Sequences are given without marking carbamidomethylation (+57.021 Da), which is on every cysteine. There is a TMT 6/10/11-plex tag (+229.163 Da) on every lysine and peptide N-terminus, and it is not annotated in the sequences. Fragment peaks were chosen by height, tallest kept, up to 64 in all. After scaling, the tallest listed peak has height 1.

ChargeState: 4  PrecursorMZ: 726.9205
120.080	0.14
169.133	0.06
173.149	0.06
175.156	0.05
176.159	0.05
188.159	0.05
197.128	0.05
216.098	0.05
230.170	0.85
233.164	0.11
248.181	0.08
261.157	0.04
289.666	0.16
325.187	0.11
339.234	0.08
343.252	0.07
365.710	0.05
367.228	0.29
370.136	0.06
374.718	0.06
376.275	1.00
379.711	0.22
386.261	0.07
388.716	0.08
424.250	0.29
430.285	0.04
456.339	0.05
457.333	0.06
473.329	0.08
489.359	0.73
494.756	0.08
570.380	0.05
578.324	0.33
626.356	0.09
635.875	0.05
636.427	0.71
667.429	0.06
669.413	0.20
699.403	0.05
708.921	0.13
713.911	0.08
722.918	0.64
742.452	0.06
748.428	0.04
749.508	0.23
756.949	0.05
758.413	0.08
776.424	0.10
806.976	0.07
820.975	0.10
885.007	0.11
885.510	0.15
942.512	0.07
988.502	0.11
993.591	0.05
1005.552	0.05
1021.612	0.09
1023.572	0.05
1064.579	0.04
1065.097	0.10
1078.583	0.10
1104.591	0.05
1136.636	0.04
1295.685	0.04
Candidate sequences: {"HGPGPTPDVKPVQNGSQLFIK isolated at M+1": 0.90}
Molecular formula: C124[13C]12H218N31[15N]3O35 | Matched intensity: 77% | Backbone bonds with an ion: 13 of 20
Interpreted peaks: 120.080 is imm(F); 169.133 is PV-CO internal; 197.128 is PV internal; 216.098 is SQ internal; 230.170 is whole tag; 261.157 is b3++; 289.666 is b4++; 325.187 is PVQ internal; 339.234 is a1+; 367.228 is b1+; 376.275 is y1+; 379.711 is b6-H2O++; 388.716 is b6++; 424.250 is b2+; 457.333 is VK internal; 489.359 is y2+; 494.756 is b8++; 578.324 is b4+; 636.427 is y3+; 669.413 is PDVK internal; 713.911 is b10-H2O++; 722.918 is b10++; 748.428 is a6+; 749.508 is y4+; 758.413 is b6-H2O+; 776.424 is b6+; 820.975 is b12++; 885.007 is b13++; 885.510 is b13++ iso1; 988.502 is b8+

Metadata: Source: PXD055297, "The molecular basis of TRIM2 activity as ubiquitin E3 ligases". Organisms in this study: Homo sapiens and Mus musculus. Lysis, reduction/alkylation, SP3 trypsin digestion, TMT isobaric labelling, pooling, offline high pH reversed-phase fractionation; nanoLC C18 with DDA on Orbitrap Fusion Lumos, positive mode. The sample: method: TMT isobaric labelling, high pH reversed-phase fractionation, nanoLC-MS/MS DDA; fraction: fraction 3. The digesting enzyme was trypsin. Fragmentation = HCD.